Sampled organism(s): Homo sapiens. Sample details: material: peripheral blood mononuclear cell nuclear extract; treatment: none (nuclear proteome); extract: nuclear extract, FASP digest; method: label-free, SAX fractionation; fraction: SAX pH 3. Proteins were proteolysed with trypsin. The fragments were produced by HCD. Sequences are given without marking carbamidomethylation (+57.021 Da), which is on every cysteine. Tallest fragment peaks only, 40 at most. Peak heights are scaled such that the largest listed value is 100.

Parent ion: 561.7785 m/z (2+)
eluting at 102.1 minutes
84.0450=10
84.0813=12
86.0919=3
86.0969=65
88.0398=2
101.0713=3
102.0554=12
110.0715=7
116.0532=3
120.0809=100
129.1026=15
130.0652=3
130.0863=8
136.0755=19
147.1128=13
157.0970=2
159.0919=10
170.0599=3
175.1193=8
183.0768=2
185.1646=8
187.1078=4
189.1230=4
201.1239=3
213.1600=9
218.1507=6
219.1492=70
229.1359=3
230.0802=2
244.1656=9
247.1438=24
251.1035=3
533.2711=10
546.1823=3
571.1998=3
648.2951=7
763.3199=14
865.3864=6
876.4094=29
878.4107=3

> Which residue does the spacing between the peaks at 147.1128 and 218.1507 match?
With a residue mass of 71.0371, alanine (A) matches the gap of 71.0379.

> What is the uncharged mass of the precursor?
1121.542 Da, calculated as (m/z − 1.00728) × 2.

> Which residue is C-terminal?
It is lysine (K).

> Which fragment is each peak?
mz,ion
120.0809,F immonium
219.1492,a2
86.0969,L/I immonium
876.4094,y7
247.1438,b2
129.1026,y1-H2O
763.3199,y6
147.1128,y1
102.0554,E immonium
84.0813,K-NH3 immonium
159.0919,W immonium
84.0450,E-H2O immonium
533.2711,y4
213.1600,VL internal
130.0863,y1-NH3
185.1646,VL-CO internal
648.2951,y5
218.1507,y2
201.1239,y2-NH3
229.1359,b2-H2O
546.1823,N[Deamidated]DWE internal
88.0398,D immonium

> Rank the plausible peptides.
FVLN[Deamidated]DWEAK (confidence 0.99)